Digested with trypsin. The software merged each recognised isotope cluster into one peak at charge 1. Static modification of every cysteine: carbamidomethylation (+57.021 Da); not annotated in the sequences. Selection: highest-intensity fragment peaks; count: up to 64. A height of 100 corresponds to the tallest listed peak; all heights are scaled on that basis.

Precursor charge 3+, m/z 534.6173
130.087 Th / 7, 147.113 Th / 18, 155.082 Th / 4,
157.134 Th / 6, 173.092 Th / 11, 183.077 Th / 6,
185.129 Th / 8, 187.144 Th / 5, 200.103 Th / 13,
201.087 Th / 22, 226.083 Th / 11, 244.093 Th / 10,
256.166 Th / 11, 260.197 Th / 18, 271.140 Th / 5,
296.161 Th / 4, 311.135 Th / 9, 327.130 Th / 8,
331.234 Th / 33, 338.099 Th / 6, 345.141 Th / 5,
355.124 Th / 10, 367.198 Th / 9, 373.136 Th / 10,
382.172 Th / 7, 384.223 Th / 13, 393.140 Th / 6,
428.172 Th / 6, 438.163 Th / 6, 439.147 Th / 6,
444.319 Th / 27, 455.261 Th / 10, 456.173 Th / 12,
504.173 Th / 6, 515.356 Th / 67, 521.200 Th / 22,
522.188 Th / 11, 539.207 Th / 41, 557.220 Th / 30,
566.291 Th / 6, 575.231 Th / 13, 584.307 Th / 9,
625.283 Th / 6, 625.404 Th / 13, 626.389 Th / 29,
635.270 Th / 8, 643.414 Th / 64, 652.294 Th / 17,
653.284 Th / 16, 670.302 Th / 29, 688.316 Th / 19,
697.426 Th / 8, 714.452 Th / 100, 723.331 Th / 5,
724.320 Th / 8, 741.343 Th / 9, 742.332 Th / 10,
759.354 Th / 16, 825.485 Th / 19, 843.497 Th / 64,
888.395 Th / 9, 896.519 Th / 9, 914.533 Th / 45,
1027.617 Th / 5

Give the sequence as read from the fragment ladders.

Precursor m/z 534.6173, charge 3+, neutral mass 1600.830 Da.

Take water plus a proton (19.018) as the start and read the y series from the C-terminus:
y1 147.113: +128.095 = K
y2 260.197: +113.084 = L/I
y3 331.234: +71.037 = A
y4 444.319: +113.085 = L/I
y5 515.356: +71.037 = A
y6 643.414: +128.058 = Q
y7 714.452: +71.038 = A
y8 843.497: +129.045 = E
y9 914.533: +71.036 = A
y10 1027.617: +113.084 = L/I
Spacing between the final y ion and MH+: 574.22 = a gap of unknown composition

From the N-terminus, the b series, with one proton (1.007) as its origin:
b2 244.093: +243.086 = possibly D + Q, or E + N, or G + W
b3 373.136: +129.043 = E
b5 575.231: +202.095 = possibly A + M, or T + T
b6 688.316: +113.085 = L/I
b7 759.354: +71.038 = A
b8 888.395: +129.041 = E

Together the steps give [gap 243.086]E[gap 202.095]LAEAQALALK, with each open stretch written as its mass. L = Leu or Ile.

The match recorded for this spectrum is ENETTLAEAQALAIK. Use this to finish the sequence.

Gap 243.086 -> EN (243.086)
Gap 202.095 -> TT (202.095)
Whole peptide: calculated 1600.831 Da, measured 1600.830.

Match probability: 99%
Fragment ions: [(714.45, "y(7)"), (515.36, "y(5)"), (643.41, "y(6)"), (843.50, "y(8)"), (914.53, "y(9)"), (331.23, "y(3)"), (557.22, "b(5)-H2O"), (626.39, "y(6)-NH3"), (670.30, "b(6)-H2O"), (444.32, "y(4)"), (201.09, "internal AE"), (825.49, "y(8)-H2O"), (688.32, "b(6)"), (147.11, "y(1)"), (260.20, "y(2)"), (759.35, "b(7)"), (200.10, "internal AQ"), (384.22, "internal AQAL"), (575.23, "b(5)"), (456.17, "b(4)-H2O"), (256.17, "internal ALA"), (173.09, "internal AE-CO"), (226.08, "b(2)-H2O"), (355.12, "b(3)-H2O"), (373.14, "b(3)"), (244.09, "b(2)"), (742.33, "b(7)-NH3"), (896.52, "y(9)-H2O"), (888.40, "b(8)"), (741.34, "b(7)-H2O"), (697.43, "y(7)-NH3"), (185.13, "internal LA"), (130.09, "y(1)-NH3"), (183.08, "internal AE-H2O"), (157.13, "internal LA-CO"), (271.14, "internal AQA"), (1027.62, "y(10)"), (345.14, "a(3)")]